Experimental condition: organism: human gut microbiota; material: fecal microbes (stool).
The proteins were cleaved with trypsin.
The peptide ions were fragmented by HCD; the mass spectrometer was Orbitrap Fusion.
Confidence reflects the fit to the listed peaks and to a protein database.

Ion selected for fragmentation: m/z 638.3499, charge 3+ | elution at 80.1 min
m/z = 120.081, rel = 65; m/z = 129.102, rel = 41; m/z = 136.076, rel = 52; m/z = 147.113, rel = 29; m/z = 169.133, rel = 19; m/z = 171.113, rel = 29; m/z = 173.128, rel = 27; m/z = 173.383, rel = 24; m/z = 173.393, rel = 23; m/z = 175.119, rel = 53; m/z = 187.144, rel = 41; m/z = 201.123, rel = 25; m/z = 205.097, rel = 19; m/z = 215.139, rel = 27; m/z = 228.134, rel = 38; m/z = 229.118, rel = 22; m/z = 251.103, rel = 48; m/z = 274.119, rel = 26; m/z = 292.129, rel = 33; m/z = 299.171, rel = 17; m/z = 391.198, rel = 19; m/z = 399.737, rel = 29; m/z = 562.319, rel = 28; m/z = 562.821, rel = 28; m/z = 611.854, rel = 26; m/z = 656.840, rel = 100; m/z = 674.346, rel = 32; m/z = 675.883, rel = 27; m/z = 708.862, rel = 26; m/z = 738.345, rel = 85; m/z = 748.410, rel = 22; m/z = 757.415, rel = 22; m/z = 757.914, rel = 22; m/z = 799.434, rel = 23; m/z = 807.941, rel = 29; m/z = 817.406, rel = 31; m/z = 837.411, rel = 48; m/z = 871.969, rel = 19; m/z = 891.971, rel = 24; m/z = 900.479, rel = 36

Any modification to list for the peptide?
No, nothing to report.

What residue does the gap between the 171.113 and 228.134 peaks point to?
Peak-to-peak difference 57.021; matches glycine (G), residue mass 57.021.

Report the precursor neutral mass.
In daltons, 1912.028, from (m/z − 1.00728) × 3.

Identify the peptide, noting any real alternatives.
1) IGGATYQVPIDVRPDRR (0.98)

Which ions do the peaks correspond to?
175.119 [y1], 399.737 [y6^2], 562.319 [y9^2], 611.854 [y10^2], 675.883 [y11^2], 757.415 [y12^2], 807.941 [y13^2], 871.969 [y15^2], 900.479 [y16^2], 171.113 [b2], 228.134 [b3], 299.171 [b4], 748.410 [y12-H2O^2], 891.971 [y16-NH3^2], 391.198 [YQV internal], 136.076 [imm Y], 562.821 [y9^2 isotope], 757.914 [y12^2 isotope]

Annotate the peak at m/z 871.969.
m/z 871.969, ion y15^2, the last 15 residues (GATYQVPIDVRPDRR), charge 2+.

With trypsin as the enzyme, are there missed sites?
Missed after R16; count 1.